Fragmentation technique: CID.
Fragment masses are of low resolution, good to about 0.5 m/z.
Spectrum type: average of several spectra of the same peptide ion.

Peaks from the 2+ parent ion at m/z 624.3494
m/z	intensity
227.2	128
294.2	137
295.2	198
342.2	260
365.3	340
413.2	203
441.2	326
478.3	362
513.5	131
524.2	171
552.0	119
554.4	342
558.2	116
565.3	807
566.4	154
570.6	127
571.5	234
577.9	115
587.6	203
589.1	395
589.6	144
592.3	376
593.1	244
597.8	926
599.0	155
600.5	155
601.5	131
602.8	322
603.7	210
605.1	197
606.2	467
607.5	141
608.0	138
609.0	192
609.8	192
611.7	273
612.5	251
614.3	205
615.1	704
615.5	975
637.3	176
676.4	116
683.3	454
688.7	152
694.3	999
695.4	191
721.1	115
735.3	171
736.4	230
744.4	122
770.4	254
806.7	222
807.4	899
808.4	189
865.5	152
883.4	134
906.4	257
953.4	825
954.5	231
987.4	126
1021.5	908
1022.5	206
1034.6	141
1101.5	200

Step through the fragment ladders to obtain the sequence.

For the precursor at m/z 624.3494 in charge state 2+, the neutral mass is 1246.684 Da.

y-ion ladder, read starting at the C-terminus, from H2O plus a proton (19.018):
y2 294.2: +275.2 = tentatively F + K/Q, or K/Q + M(+15.99), order unknown
y3 365.3: +71.1 = A
y4 478.3: +113.0 = L/I
y5 565.3: +87.0 = S
y6 694.3: +129.0 = E
y7 807.4: +113.1 = L/I
y8 906.4: +99.0 = V
y9 1021.5: +115.1 = D
MH+ exceeds the last y ion by 226.2, corresponding to tentatively E + P, or L/I + L/I, order unknown

b ladder, read from the N-terminal end, beginning with a proton (1.007):
b2 227.2: +226.2 = tentatively E + P, or L/I + L/I, order unknown
b3 342.2: +115.0 = D
b4 441.2: +99.0 = V
b5 554.4: +113.2 = L/I
b6 683.3: +128.9 = E
b7 770.4: +87.1 = S
b8 883.4: +113.0 = L/I
b10 1101.5: +218.1 = tentatively A + F, or A + M(+15.99), or C + D, or M + S, order unknown
From the final b ion to the whole peptide (MH+ minus water): 128.2 = K/Q

From b 1101.5, y 294.2 and the neutral mass: 147.0 = perhaps F, or M(+15.99)

Result: (226.2 Da)DVLESLA(147.0 Da)(K/Q), incomplete where a mass is shown. Leu and Ile weigh the same, so both are written L.

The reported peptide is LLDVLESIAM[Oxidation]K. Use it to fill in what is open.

226.2: LL, 226.168 by calculation
147.0: M[Oxidation], 147.035 by calculation
Calculated mass 1246.684 Da; observed 1246.684 Da.

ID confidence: 99%
Fragment matches: 294.2 y2, 365.3 y3, 478.3 y4, 565.3 y5, 694.3 y6, 807.4 y7, 906.4 y8, 1021.5 y9, 227.2 b2, 342.2 b3, 441.2 b4, 554.4 b5, 683.3 b6, 770.4 b7, 883.4 b8, 1101.5 b10, 865.5 b8-H2O, 413.2 a4, 615.5 parent-H2O²⁺, 566.4 y5 13C, 695.4 y6 13C, 808.4 y7 13C, 1022.5 y9 13C